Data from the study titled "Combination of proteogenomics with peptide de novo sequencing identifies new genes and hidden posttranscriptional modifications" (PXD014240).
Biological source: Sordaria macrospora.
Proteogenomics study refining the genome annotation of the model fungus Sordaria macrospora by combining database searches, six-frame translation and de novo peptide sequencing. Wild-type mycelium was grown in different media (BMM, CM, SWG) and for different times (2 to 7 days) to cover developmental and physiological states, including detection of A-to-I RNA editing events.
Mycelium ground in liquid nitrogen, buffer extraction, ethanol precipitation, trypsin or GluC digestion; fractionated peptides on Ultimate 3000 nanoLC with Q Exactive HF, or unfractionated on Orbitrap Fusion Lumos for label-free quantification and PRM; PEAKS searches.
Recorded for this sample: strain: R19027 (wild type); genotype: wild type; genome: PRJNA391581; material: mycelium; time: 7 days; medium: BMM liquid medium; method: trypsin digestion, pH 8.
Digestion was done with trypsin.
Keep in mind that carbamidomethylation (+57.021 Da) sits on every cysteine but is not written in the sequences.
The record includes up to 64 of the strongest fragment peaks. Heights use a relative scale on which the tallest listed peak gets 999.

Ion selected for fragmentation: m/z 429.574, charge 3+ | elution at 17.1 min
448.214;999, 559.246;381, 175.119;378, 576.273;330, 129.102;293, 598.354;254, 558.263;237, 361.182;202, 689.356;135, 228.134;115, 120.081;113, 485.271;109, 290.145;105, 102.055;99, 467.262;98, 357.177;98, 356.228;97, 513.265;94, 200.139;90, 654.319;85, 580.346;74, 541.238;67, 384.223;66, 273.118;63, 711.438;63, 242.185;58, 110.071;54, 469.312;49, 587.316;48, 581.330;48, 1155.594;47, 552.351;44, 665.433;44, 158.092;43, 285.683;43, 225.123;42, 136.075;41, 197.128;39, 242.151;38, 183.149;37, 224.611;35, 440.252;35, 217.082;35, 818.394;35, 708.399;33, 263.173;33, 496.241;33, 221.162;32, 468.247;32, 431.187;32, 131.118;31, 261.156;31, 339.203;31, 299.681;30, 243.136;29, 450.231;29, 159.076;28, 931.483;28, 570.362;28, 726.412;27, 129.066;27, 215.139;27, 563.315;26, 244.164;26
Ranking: {"IKNLELQSADR": 0.99}
PTMs: none
Molecular formula: C54H95N17O19
Share of listed intensity explained: 72%
Source protein: DNA topoisomerase I (SMACR_04614, A0A8S8ZYZ8)
Measured neutral mass: 1285.700 Da
Order not fixed by the main ion series: none
Peak annotations:
448.214;999 [y4], 559.246;381 [y5-NH3], 175.119;378 [y1], 576.273;330 [y5], 129.102;293 [none], 598.354;254 [b5], 558.263;237 [y5-H2O], 361.182;202 [y3], 689.356;135 [y6], 228.134;115 [int. NL], 120.081;113 [none], 485.271;109 [int. KNLE], 290.145;105 [y2], 102.055;99 [Imm-E], 467.262;98 [none], 357.177;98 [int. NLE], 356.228;97 [b3], 513.265;94 [none], 200.139;90 [int. NL-CO], 654.319;85 [none], 580.346;74 [b5-H2O], 541.238;67 [none], 384.223;66 [none], 273.118;63 [y2-NH3], 711.438;63 [b6], 242.185;58 [b2], 110.071;54 [none], 469.312;49 [b4], 587.316;48 [y10(2+)], 581.330;48 [b5-NH3], 1155.594;47 [none], 552.351;44 [none], 665.433;44 [none], 158.092;43 [y1-NH3], 285.683;43 [none], 225.123;42 [none], 136.075;41 [none], 197.128;39 [none], 242.151;38 [int. LQ], 183.149;37 [none], 224.611;35 [y4(2+)], 440.252;35 [none], 217.082;35 [none], 818.394;35 [y7], 708.399;33 [none], 263.173;33 [none], 496.241;33 [none], 221.162;32 [none], 468.247;32 [none], 431.187;32 [y4-NH3], 131.118;31 [none], 261.156;31 [none], 339.203;31 [b3-NH3], 299.681;30 [b5(2+)], 243.136;29 [none], 450.231;29 [none], 159.076;28 [int. SA], 931.483;28 [y8], 570.362;28 [a5], 726.412;27 [none], 129.066;27 [none], 215.139;27 [none], 563.315;26 [none], 244.164;26 [none]